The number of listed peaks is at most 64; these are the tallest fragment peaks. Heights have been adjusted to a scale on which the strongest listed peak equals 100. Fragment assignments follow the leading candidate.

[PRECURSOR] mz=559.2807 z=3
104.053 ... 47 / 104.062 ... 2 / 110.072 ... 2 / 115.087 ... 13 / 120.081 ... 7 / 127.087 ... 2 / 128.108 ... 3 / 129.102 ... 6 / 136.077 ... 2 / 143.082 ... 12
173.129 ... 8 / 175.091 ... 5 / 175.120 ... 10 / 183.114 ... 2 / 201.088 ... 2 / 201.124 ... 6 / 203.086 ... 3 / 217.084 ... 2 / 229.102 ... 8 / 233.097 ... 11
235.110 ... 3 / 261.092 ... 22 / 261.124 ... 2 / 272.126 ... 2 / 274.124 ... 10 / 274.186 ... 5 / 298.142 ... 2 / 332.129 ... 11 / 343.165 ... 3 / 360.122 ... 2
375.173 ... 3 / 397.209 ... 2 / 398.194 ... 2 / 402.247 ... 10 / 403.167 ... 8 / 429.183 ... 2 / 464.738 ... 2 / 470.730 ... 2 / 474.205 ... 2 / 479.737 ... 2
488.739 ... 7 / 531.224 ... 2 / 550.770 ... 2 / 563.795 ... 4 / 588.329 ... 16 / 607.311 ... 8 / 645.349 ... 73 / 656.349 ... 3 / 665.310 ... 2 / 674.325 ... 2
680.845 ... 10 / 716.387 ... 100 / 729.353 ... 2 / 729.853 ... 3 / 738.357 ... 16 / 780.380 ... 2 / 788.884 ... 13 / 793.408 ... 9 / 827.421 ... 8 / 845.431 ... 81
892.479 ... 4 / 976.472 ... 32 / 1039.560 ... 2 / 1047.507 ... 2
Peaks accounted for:
656.349	y5
793.408	y6
397.209	y6²⁺
892.479	y7
563.795	y9²⁺
607.311	y10²⁺
680.845	y11²⁺
738.357	y12²⁺
788.884	y13²⁺
201.124	b2
129.102	y1-H2O
729.353	y12-H2O²⁺
729.853	y12-NH3²⁺
183.114	b2-H2O
298.142	b3-H2O
173.129	a2
110.072	immonium H
120.081	immonium F
Potential peptides:
1) VTDFSSFVHAH(+15.99)REK	moderate
Measured neutral mass: 1674.820 Da

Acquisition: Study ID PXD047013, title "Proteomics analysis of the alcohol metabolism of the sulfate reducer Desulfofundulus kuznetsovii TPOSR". Derived from Desulfofundulus sp. TPOSR. Sample details: strain: TPOSR (DSM 110707); genome: GCF_011393055.1; material: cells; treatment: lactate (20 mM) as electron donor; time: mid-exponential phase. The peptides result from digestion with trypsin. Spectra from Orbitrap Exploris 480, fragmentation method HCD.